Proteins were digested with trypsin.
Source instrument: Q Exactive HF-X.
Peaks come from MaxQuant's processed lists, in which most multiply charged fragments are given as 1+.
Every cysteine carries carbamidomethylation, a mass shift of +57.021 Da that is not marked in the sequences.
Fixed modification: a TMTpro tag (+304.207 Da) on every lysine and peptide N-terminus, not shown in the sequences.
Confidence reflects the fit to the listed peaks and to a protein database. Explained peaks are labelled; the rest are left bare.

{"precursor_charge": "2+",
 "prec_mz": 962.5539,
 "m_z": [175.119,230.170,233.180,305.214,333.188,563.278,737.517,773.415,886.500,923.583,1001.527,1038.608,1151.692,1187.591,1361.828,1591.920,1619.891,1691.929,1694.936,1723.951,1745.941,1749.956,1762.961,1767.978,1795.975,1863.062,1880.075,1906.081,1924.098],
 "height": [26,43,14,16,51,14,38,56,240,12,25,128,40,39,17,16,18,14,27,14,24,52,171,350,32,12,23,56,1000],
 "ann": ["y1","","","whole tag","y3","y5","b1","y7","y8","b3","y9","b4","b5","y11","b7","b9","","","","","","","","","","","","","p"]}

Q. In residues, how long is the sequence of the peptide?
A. It contains 12 residues.

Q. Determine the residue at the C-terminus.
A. Arginine, written R.

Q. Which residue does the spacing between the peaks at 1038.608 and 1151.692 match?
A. The peaks are 113.084 apart, matching leucine or isoleucine (L/I) with residue mass 113.084.

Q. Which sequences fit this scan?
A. KGEDLPLTETGR
Estimated probability: 0.99
Runners-up: none found

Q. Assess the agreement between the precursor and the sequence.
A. That is an error of +0.5 ppm, since the calculated m/z is 962.5534.

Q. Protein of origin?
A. Titin (TTN, A0A9F5I8Y1), residues 19311 to 19322.